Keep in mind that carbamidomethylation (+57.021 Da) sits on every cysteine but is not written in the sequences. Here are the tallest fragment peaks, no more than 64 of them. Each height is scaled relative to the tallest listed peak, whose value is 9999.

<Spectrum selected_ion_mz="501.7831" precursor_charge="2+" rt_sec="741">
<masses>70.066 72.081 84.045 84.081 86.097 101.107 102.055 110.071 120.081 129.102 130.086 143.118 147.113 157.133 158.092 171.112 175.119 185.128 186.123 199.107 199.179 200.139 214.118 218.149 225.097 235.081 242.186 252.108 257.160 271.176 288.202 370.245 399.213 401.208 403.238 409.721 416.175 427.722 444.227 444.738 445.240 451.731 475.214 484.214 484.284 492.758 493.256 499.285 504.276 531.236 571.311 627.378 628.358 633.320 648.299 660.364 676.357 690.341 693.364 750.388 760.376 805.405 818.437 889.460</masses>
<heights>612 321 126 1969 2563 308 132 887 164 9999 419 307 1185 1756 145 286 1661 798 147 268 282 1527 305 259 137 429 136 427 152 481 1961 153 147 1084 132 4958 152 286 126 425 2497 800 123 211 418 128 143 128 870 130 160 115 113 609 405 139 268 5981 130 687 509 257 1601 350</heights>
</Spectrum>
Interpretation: LAKGESEIR
Confidence: almost certain
Mods: none | Molecular formula: C42H75N13O15 | Error: +1.1 ppm | Matched intensity: 58% | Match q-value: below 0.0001 | Order not fixed by the main ion series: S6-E7
Annotation: [(175.119, "y_1"), (288.202, "y_2"), (504.276, "y_4"), (633.320, "y_5"), (690.341, "y_6"), (818.437, "y_7"), (409.721, "y_7 2+"), (445.240, "y_8 2+"), (185.128, "b_2"), (370.245, "b_4"), (499.285, "b_5"), (158.092, "y_1-NH3"), (271.176, "y_2-NH3"), (401.208, "y_7-NH3 2+"), (157.133, "a_2"), (186.123, "internal-KG"), (200.139, "internal-AK"), (257.160, "internal-AKG"), (84.045, "imm(E-H2O)"), (84.081, "imm(K-NH3)"), (86.097, "imm(L/I)"), (101.107, "imm(K)"), (102.055, "imm(E)")]

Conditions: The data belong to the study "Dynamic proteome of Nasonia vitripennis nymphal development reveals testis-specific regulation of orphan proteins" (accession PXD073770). The sample under study is from Nasonia vitripennis. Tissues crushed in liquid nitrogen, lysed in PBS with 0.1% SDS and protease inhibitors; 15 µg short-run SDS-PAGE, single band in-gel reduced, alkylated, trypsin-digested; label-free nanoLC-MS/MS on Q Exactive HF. Proteins were digested with trypsin. The instrument used was Q Exactive HF.